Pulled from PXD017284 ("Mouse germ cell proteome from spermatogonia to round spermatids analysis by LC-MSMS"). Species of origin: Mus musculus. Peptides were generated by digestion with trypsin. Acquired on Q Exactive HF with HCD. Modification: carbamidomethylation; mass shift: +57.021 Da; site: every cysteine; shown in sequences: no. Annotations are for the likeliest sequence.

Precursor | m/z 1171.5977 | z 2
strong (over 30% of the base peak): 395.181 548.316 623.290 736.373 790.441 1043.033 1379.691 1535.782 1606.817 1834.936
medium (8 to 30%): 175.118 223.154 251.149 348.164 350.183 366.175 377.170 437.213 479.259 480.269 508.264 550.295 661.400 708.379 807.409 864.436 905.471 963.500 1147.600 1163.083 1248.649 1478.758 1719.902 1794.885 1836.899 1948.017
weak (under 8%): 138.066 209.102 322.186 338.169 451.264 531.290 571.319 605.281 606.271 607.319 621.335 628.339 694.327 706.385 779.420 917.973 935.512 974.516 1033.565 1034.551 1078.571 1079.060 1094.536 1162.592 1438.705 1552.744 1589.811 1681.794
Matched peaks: [(175.118, "y1 +R"), (451.264, "y3 +YL"), (548.316, "y4 +P"), (661.400, "y5 +I"), (790.441, "y6 +E"), (905.471, "y7 +D"), (1033.565, "y8 +K"), (1147.600, "y9 +N"), (1248.649, "y10 +T"), (1379.691, "y11 +M"), (1478.758, "y12 +V"), (1535.782, "y13 +G"), (1606.817, "y14 +A"), (1719.902, "y15 +I"), (1834.936, "y16 +D"), (917.973, "y16^2"), (1948.017, "y17 +L"), (974.516, "y17^2"), (1043.033, "y18^2 +H"), (395.181, "b3 +WAH"), (508.264, "b4 +L"), (623.290, "b5 +D"), (736.373, "b6 +I"), (807.409, "b7 +A"), (864.436, "b8 +G"), (963.500, "b9 +V"), (1094.536, "b10 +M"), (1552.744, "b14"), (1681.794, "b15 +E"), (1794.885, "b16 +I"), (531.290, "y4-17"), (377.170, "b3-18"), (605.281, "b5-18"), (480.269, "a4"), (708.379, "a6"), (779.420, "a7"), (1162.592, "precursor-18^2"), (1163.083, "precursor-17^2"), (209.102, "internal AH"), (223.154, "internal HL-28"), (251.149, "internal HL"), (322.186, "internal AHL"), (366.175, "internal HLD"), (437.213, "internal AHLD"), (479.259, "internal HLDI")]
Interpretation: WAHLDIAGVMTNKDEIPYLR, 99%
Precursor mass error: -3.4 ppm
Bond coverage: 17 of 19
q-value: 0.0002
Protein's organism: Mus musculus
Observed mass: 2341.181 Da